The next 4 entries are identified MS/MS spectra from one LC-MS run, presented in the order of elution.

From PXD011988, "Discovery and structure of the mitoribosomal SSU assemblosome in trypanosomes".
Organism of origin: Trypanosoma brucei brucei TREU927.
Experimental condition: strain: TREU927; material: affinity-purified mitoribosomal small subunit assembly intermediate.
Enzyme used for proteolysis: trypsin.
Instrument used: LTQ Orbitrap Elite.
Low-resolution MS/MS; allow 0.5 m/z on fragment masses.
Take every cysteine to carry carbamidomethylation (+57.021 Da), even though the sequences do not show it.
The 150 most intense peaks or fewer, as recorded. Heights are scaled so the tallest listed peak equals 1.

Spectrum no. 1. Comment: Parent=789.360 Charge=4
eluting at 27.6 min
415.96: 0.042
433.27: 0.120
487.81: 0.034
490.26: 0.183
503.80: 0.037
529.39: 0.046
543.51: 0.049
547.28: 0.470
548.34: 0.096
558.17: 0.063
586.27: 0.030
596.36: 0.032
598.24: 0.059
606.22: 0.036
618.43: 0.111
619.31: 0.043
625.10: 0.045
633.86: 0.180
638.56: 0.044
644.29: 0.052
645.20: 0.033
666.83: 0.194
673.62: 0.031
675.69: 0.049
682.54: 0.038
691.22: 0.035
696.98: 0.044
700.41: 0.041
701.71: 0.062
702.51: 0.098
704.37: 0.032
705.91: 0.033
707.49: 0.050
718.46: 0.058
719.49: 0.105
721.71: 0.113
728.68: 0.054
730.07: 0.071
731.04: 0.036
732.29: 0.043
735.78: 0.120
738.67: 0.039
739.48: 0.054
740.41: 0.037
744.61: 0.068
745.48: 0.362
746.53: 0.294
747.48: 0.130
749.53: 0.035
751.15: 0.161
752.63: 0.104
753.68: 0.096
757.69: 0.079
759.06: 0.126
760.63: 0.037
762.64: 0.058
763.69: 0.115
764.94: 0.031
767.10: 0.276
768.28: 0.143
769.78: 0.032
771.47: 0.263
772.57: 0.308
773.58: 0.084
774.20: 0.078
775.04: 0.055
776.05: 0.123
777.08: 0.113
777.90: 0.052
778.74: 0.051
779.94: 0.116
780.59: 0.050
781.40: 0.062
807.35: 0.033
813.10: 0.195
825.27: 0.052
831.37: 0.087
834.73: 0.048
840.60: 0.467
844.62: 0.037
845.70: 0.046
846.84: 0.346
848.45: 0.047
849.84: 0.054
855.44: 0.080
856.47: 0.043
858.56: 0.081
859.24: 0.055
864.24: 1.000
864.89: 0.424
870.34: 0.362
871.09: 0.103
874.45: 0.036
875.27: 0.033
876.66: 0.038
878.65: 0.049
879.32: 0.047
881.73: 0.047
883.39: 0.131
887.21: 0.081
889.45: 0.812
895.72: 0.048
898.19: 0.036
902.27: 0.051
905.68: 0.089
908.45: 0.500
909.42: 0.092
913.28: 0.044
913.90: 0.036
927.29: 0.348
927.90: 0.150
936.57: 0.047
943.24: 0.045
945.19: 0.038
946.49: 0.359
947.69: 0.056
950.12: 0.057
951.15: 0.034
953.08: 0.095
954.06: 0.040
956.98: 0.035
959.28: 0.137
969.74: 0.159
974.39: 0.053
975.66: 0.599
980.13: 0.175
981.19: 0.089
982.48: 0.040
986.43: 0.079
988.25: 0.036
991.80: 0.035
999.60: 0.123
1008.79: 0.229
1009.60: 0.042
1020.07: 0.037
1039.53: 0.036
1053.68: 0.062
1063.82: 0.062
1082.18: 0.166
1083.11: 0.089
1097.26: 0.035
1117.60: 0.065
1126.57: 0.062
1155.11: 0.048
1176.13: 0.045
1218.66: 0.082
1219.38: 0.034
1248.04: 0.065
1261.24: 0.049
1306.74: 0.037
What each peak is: 433.27 is y5 | 490.26 is y6 +G | 547.28 is y7 +G | 618.43 is y8 +A | 719.49 is y9 +T | 848.45 is y10 +E | 889.45 is y19^2 | 959.28 is b17^2 | 1008.79 is b18^2 +V | 1082.18 is b19^2 +F | 1218.66 is b22^2 +SGE | 870.34 is b24^3 +TA | 927.29 is b27^3 +GGG | 946.49 is b28^3 +G | 831.37 is y10-NH3 | 999.60 is b18-H2O^2 | 908.45 is b16^2 or b26^3 | 548.34 is y7+i | 619.31 is y8+i
Hits:
1. SDACGHPHTREEPEIVTVFSGETAGGGGSGR: 99%
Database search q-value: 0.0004

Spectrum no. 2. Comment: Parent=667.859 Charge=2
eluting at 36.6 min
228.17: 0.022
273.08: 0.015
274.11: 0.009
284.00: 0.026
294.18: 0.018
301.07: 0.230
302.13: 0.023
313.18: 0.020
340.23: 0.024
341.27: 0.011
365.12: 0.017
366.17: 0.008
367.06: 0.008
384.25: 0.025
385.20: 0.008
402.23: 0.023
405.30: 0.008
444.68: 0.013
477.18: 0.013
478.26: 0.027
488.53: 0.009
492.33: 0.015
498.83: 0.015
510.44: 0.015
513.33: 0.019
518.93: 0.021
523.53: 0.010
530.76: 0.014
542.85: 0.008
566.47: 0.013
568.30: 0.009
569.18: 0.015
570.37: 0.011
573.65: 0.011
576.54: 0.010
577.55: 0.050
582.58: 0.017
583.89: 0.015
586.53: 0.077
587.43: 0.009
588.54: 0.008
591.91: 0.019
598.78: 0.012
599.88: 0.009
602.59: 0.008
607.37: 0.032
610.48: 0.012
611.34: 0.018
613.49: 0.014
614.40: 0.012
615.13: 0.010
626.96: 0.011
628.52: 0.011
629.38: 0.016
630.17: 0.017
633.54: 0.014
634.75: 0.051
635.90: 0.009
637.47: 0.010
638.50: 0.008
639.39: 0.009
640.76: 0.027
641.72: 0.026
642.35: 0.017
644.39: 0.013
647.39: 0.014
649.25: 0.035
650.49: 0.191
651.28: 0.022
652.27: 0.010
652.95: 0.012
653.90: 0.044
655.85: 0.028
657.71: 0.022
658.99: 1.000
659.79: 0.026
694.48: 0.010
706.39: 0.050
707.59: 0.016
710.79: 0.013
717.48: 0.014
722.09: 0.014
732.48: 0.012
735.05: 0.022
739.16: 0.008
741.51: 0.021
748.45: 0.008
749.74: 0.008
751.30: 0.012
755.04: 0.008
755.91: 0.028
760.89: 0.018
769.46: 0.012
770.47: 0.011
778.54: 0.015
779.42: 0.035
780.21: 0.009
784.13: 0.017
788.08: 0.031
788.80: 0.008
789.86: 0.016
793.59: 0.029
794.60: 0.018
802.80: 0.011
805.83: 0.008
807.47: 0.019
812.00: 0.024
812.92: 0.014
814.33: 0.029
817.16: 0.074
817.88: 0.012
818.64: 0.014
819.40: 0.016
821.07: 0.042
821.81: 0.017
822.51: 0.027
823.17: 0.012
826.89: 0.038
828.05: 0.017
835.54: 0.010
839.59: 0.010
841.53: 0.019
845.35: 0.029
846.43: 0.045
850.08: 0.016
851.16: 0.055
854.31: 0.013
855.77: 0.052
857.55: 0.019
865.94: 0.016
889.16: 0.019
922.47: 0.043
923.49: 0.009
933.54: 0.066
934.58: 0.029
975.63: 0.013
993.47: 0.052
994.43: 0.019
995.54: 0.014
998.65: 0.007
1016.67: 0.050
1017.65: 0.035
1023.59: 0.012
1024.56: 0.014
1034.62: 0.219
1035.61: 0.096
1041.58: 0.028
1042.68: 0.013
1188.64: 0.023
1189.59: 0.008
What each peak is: 478.26 is y4 | 607.37 is y5 +E | 706.39 is y6 +V | 933.54 is y8 +NL | 1034.62 is y9 +T | 301.07 is b2 +YH | 402.23 is b3 +T | 1041.58 is b9 | 1188.64 is b10 +F | 1016.67 is y9-H2O | 384.25 is b3-H2O | 658.99 is precursor-H2O^2 | 385.20 is b3-H2O+i | 707.59 is y6+i | 934.58 is y8+i | 1035.61 is y9+i | 1042.68 is b9+i | 1189.59 is b10+i
Hits:
1. YHTNLVELAFK: 99%
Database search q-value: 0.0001

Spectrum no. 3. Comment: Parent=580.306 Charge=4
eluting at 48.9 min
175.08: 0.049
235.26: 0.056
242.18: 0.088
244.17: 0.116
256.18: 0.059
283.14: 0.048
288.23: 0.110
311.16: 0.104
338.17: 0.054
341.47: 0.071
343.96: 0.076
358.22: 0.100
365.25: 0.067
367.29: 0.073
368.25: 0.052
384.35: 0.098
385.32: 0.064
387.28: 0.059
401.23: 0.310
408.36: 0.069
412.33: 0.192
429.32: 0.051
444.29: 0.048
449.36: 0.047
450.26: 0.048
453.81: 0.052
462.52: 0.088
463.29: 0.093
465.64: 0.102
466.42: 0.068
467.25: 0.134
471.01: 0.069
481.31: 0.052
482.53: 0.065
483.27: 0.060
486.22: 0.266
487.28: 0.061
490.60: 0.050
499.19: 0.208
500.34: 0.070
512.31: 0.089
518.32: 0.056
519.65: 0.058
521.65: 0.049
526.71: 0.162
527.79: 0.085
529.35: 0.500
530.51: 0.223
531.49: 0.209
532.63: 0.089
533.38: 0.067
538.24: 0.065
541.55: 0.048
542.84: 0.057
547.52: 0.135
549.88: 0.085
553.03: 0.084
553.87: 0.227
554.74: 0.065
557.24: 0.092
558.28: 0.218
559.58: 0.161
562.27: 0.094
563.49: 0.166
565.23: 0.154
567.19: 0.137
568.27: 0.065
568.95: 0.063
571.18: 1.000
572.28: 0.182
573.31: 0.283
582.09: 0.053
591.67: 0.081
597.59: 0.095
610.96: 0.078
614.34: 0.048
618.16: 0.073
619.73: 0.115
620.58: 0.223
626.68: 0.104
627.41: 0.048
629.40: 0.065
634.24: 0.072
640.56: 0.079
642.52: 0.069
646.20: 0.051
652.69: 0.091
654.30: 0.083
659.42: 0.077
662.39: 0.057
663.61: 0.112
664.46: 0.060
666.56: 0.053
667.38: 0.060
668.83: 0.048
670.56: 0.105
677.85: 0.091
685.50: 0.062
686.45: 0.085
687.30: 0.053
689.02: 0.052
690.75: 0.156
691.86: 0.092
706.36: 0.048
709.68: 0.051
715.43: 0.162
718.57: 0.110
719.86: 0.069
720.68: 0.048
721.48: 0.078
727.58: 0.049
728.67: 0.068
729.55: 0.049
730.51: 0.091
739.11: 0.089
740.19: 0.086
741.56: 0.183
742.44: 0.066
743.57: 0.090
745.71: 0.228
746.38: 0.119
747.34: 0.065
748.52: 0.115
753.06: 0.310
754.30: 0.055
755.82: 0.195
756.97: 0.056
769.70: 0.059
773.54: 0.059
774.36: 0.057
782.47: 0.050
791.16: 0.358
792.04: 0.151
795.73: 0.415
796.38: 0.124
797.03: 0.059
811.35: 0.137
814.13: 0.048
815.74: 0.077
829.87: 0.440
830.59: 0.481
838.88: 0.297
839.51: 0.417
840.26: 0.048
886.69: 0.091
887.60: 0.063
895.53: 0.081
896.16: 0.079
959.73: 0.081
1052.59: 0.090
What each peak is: 175.08 is y1 +R | 288.23 is y2 +L | 401.23 is y3 +I | 529.35 is y4 +Q | 642.52 is y5 +L | 242.18 is b2 +KL | 748.52 is b6 | 795.73 is b13^2 | 838.88 is b14^2 +S | 895.53 is b15^2 +L | 959.73 is b16^2 +Q | 512.31 is y4-NH3 | 829.87 is b14-H2O^2 | 677.85 is y11^2 or b17^3 | 530.51 is y4+i
Hits:
1. KLYDEVDTHPYEVSLQILR: 99%
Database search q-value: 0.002

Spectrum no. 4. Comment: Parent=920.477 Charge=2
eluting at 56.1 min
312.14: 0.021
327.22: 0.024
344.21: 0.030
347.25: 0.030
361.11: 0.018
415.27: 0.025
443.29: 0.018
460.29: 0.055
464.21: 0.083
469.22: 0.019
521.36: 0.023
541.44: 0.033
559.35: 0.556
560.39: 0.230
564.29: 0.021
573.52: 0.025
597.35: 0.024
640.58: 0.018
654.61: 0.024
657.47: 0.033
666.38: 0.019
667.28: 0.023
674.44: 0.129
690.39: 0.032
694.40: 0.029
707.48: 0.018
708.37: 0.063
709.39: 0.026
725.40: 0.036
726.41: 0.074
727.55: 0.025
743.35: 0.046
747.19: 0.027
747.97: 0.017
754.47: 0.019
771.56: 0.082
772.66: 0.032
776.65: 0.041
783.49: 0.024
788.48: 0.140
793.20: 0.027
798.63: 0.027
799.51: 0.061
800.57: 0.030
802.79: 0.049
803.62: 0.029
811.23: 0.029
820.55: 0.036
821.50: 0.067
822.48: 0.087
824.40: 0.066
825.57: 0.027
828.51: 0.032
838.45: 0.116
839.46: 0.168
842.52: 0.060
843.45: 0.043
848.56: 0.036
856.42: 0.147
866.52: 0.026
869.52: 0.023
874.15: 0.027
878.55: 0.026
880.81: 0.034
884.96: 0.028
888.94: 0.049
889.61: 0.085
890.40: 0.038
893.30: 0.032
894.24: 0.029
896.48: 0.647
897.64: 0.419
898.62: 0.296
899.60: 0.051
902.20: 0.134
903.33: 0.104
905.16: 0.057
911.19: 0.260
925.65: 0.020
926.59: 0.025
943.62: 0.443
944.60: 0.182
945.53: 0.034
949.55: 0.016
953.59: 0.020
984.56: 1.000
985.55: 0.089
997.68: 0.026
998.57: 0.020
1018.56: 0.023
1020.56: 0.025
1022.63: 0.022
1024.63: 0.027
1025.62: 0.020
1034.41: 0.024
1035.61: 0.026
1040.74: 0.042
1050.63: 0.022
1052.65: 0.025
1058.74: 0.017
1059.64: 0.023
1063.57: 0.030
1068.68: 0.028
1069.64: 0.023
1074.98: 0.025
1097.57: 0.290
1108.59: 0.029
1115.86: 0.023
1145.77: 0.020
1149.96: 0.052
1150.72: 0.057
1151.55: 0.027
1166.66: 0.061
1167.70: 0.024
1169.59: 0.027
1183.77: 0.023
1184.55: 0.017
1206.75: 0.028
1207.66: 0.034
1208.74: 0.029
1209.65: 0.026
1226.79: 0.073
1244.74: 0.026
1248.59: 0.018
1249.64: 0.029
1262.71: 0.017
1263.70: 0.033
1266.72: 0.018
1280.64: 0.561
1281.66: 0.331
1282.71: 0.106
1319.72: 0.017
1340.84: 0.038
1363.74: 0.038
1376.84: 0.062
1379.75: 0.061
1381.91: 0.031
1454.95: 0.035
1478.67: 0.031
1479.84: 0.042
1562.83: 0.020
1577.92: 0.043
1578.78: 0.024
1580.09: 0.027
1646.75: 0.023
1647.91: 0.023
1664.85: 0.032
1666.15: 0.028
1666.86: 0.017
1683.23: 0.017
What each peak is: 464.21 is y3 +WMK | 674.44 is y5 +PI | 788.48 is y6 +N | 984.56 is y8 +PV | 1097.57 is y9 +L | 743.35 is b8 | 856.42 is b9 +L | 953.59 is b10 +P | 1052.65 is b11 +V | 1166.66 is b12 +N | 1263.70 is b13 +P | 1376.84 is b14 +I | 1562.83 is b15 +W | 559.35 is y4-H2O | 869.52 is y7-H2O | 597.35 is b7-NH3 | 725.40 is b8-H2O | 726.41 is b8-NH3 | 838.45 is b9-H2O | 1035.61 is b11-NH3 | 839.46 is b9-NH3 or y15-H2O^2 | 911.19 is precursor-H2O^2 | 560.39 is y4-H2O+i | 727.55 is b8-NH3+i | 985.55 is y8+i | 1167.70 is b12+i
Hits:
1. SGLGANNELPVNPIWMK: 99%
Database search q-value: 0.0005